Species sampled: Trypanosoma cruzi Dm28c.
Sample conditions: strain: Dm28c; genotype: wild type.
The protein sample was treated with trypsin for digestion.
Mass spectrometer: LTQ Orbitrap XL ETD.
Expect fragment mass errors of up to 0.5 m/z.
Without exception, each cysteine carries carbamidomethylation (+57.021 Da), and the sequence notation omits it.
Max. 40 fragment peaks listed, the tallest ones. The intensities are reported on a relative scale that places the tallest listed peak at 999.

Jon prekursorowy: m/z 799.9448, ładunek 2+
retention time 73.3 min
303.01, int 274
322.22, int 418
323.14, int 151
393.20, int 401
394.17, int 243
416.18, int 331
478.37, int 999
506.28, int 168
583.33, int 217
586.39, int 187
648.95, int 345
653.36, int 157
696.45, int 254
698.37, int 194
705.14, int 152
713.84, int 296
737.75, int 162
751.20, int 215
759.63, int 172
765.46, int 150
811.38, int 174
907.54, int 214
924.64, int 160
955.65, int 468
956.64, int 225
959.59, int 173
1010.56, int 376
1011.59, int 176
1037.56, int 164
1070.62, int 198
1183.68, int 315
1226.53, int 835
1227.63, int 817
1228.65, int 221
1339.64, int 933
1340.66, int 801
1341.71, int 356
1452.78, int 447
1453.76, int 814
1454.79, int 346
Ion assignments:
* 955.65 = y8
* 478.37 = y8(2+)
* 1070.62 = y9
* 1183.68 = y10
* 648.95 = y11(2+)
* 303.01 = b2
* 416.18 = b3
* 1010.56 = b8
* 1226.53 = b10
* 1339.64 = b11
* 1452.78 = b12
* 583.33 = y10-H2O(2+)
* 956.64 = y8 iso1
* 1011.59 = b8 iso1
* 1340.66 = b11 iso1
Call: (ac)-MEIIDRPLSELIK
P(correct): 99%
Close rivals: -
PTMs: acetylation on the N-terminus; Chemical formula: C71H123N17O22S; Calculated monoisotopic mass: 1597.8749 Da; Share of listed intensity explained: 51%; Cleavages seen: 8 of 12; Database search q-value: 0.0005; Neutral mass: 1597.875 Da; Order taken from the database: M1-E2, R6-L8, S9-E10